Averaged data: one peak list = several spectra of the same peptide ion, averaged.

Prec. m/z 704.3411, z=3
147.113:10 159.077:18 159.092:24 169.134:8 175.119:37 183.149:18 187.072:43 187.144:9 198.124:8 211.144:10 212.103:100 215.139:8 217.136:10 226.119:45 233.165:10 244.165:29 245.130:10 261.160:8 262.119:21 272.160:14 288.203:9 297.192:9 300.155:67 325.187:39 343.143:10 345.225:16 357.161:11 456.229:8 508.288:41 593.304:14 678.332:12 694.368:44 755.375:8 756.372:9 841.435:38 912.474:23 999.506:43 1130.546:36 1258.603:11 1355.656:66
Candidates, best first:
1) GEIMPN(+0.98)IPQMSAFWYAVR | 99%
Mods: deamidation on N6
Monoisotopic mass: 2110.0016 Da
Intensity explained: 67%
Bonds covered: 12 of 17
Protein's organism: Escherichia coli
Peak annotations:
159.077 → a2
159.092 → imm W
175.119 → y1
183.149 → internal IP-CO
187.072 → b2
198.124 → internal PQ-CO
211.144 → internal IP
217.136 → internal IM-CO
226.119 → internal PQ
245.130 → internal IM
272.160 → a3
300.155 → b3
345.225 → y3
357.161 → internal PQM
508.288 → y4
678.332 → y11++
694.368 → y5
841.435 → y6
912.474 → y7
999.506 → y8
1130.546 → y9
1258.603 → y10
1355.656 → y11

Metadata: The analysed material came from Escherichia coli. Peptides were fragmented with HCD.